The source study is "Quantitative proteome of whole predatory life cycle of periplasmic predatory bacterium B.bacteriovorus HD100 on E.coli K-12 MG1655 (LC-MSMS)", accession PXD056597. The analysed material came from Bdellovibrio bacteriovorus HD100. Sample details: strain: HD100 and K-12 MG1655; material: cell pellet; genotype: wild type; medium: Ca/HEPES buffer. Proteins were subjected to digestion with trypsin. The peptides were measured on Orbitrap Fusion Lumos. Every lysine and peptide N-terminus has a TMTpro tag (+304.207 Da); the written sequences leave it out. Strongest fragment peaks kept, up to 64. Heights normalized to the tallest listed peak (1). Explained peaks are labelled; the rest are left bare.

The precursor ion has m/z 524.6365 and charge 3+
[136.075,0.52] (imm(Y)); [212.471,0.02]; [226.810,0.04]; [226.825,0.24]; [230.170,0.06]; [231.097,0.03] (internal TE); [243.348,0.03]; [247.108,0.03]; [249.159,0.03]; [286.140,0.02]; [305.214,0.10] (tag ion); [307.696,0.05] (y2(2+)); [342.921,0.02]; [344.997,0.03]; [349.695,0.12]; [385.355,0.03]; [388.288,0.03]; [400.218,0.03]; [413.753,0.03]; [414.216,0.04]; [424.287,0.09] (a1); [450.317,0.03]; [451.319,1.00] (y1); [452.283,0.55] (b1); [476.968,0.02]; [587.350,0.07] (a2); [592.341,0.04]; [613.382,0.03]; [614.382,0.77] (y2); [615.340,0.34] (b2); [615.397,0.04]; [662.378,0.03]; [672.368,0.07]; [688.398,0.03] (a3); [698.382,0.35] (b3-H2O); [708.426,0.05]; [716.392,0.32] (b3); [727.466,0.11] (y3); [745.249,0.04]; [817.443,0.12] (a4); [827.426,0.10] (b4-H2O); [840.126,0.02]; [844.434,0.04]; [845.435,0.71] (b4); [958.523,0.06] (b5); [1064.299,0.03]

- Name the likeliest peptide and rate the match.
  {"FYTELYK": "99%"}

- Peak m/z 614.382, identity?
  The peak at m/z 614.382 is assigned to y2, which represents the last 2 residues (YK), charge 1+.

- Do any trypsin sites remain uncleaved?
  No missed sites.

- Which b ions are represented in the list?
  b1, b2, b3, b4 and b5.

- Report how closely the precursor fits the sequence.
  The expected m/z is 524.6370, making the error -1.0 ppm.